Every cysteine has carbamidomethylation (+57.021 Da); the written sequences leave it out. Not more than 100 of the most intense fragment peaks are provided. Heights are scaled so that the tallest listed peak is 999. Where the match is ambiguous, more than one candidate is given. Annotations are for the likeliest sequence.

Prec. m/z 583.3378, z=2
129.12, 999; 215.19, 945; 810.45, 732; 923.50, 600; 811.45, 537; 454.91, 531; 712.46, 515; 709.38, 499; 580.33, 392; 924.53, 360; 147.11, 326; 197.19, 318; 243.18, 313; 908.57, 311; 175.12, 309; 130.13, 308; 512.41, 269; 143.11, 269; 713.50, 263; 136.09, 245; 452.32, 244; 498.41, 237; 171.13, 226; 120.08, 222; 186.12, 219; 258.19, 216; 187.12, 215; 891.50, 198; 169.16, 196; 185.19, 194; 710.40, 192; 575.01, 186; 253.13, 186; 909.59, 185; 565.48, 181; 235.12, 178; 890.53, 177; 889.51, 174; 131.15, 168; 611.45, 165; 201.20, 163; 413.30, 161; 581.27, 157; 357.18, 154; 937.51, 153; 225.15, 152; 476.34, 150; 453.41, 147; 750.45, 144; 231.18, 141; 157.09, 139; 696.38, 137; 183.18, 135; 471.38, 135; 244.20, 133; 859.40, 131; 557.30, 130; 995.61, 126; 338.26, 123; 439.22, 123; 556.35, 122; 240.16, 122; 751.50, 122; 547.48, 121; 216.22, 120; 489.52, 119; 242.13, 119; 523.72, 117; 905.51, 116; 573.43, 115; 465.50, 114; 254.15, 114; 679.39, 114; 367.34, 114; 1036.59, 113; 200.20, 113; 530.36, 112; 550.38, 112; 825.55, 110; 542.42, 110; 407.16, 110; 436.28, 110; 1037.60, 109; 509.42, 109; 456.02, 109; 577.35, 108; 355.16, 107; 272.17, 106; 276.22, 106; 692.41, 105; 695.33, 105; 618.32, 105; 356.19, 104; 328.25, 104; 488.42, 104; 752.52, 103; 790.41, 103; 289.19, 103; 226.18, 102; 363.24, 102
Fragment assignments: 143.11 is a2+, 157.09 is y1-H2O+, 171.13 is b2+, 175.12 is y1+, 240.16 is b3-H2O+, 258.19 is b3+, 355.16 is b4+, 413.30 is y3+, 436.28 is b5-H2O+, 454.91 is y8++, 498.41 is y9++, 512.41 is y4+, 611.45 is y5+, 712.46 is y6+, 713.50 is y6+ isotope, 811.45 is y7+, 890.53 is y8-H2O+, 891.50 is y8-NH3+, 908.57 is y8+, 909.59 is y8+ isotope, 995.61 is y9+
Best hit: GISPVTVVTHR [0.80] / GLSPVTVVTHR [0.15]
These differ only by I and L, which have the same mass.
Measured neutral mass: 1164.661 Da

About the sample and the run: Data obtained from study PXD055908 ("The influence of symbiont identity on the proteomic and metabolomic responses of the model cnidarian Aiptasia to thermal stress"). The specimen is from Exaiptasia diaphana. The sample: material: host tissue fraction (symbionts removed). The proteins had been digested by trypsin. Tandem mass spectra were obtained on Orbitrap Fusion Lumos by means of HCD fragmentation. MS2 resolution: low (0.5 m/z tolerance).